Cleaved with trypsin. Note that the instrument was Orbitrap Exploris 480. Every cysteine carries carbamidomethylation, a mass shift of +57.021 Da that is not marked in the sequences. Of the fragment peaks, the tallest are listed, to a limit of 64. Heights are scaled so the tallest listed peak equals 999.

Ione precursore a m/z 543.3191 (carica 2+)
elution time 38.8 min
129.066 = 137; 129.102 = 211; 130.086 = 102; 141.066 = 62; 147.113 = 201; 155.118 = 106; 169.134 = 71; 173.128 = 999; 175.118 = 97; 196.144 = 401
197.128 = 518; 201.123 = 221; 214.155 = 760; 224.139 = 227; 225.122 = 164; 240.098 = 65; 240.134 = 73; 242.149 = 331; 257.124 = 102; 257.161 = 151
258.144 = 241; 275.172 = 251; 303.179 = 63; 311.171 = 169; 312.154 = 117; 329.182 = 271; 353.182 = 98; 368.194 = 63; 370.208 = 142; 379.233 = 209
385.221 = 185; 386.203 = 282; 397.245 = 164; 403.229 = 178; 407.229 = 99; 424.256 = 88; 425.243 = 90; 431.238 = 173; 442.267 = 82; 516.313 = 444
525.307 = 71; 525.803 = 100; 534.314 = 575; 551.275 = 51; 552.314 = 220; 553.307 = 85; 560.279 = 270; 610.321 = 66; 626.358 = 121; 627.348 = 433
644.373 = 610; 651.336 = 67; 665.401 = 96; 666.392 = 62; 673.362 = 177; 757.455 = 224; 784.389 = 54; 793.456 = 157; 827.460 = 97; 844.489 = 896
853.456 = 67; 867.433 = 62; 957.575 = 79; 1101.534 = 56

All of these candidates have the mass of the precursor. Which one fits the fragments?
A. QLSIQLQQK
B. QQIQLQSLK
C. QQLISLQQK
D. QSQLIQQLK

Candidate A. Ion types: b and y; matched: 12 for A, 4 for B, 7 for C and 3 for D.

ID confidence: 99%
Annotation:
y1-H2O: 129.102
y1-NH3: 130.086
y1: 147.113
int(LS-CO): 173.128
int(LS): 201.123
a2: 214.155
b2-H2O: 224.139
b2-NH3: 225.122
b2: 242.149
int(QQ): 257.124
y2-H2O: 257.161
y2-NH3: 258.144
y2: 275.172
b3-H2O: 311.171
b3-NH3: 312.154
b3: 329.182
int(QLQ): 370.208
y6^2: 379.233
y3-H2O: 385.221
y3-NH3: 386.203
y3: 403.229
b4-H2O: 424.256
b4-NH3: 425.243
b4: 442.267
y4: 516.313
parent-H2O^2: 534.314
b5-H2O: 552.314
y5-NH3: 627.348
y5: 644.373
b6-H2O: 665.401
y6: 757.455
b7-H2O: 793.456
y7-NH3: 827.460
y7: 844.489
y8: 957.575